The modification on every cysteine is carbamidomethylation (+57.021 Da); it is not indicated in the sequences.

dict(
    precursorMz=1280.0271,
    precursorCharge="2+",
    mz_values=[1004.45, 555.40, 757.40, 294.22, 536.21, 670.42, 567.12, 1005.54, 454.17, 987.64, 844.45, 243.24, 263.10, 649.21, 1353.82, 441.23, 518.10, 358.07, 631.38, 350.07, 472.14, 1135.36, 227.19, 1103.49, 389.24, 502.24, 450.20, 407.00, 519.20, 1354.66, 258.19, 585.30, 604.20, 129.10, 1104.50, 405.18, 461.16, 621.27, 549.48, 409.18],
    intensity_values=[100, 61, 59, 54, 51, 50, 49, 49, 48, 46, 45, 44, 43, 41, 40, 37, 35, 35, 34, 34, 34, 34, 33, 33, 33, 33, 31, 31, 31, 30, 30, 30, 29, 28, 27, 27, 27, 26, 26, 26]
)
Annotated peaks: {"y(2) +FK": 294.22, "y(3) +F": 441.23, "y(4) +N": 555.40, "y(5) +D": 670.42, "y(6) +S": 757.40, "y(7) +S": 844.45, "y(8) +C": 1004.45, "y(9) +V": 1103.49, "b(3) +IGS": 258.19, "b(4) +M[Oxidation]": 405.18, "b(6) +DE": 649.21, "y(1)-H2O": 129.10, "b(5)-H2O": 502.24, "a(6)": 621.27, "y(8) iso1": 1005.54, "y(9) iso1": 1104.50}
Best candidate: IGSM[Oxidation]DELEEGESYVCSSDNFFK (99%)
Modifications: oxidation on M4
Calculated monoisotopic mass: 2558.0465 Da
Precursor mass error: -2.7 ppm
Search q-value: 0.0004
Observed mass: 2558.040 Da
Order not shown by the fragments: I1-S3, D5-E6, L7-Y13, F21-K22

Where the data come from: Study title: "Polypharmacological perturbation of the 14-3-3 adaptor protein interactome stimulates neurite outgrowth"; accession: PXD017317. The sample was obtained from Rattus norvegicus. Experimental condition: material: cortical neuron lysate; time: 7 days in vitro; extract: GST-14-3-3 epsilon pull-down. Enzyme: trypsin. MS used: Orbitrap Fusion. MS2 resolution: low (0.5 m/z tolerance).